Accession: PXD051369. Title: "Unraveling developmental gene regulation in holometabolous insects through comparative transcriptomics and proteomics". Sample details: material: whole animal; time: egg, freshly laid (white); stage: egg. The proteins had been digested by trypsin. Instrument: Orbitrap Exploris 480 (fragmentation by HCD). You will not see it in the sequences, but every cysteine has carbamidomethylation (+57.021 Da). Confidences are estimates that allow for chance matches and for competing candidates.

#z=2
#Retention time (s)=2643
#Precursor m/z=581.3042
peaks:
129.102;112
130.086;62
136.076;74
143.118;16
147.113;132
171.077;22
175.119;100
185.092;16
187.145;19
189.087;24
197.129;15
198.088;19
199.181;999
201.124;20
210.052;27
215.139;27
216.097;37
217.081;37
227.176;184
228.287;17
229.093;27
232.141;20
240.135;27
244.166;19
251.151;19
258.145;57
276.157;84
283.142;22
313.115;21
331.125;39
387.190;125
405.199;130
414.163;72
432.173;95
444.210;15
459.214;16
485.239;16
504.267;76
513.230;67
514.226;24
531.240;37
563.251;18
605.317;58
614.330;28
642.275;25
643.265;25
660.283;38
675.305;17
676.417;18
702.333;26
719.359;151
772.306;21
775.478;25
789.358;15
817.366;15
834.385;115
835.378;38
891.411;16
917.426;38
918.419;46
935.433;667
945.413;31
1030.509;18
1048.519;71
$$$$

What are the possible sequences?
{"LITDNTVEEK": 0.99}

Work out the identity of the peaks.
y1 147.113, y2 276.157, y3 405.199, y4 504.267, y5 605.317, y6 719.359, y7 834.385, y8 935.433, y9 1048.519, b2 227.176, y1-18 129.102, y1-17 130.086, y2-18 258.145, y3-18 387.190, y6-17 702.333, y7-17 817.366, y8-18 917.426, y8-18^2 459.214, y9-18 1030.509, a2 199.181, int IT-28 187.145, int TD-28 189.087, int IT-18 197.129, int NT-18 198.088, int TV 201.124, int IT 215.139, int NT 216.097, int TD 217.081, int TDN-18 313.115, int TDN 331.125, int TDNT 432.173, int ITDN 444.210

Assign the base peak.
The annotation at m/z 199.181 is a2, which stands for the first 2 residues (LI), charge 1+, minus CO.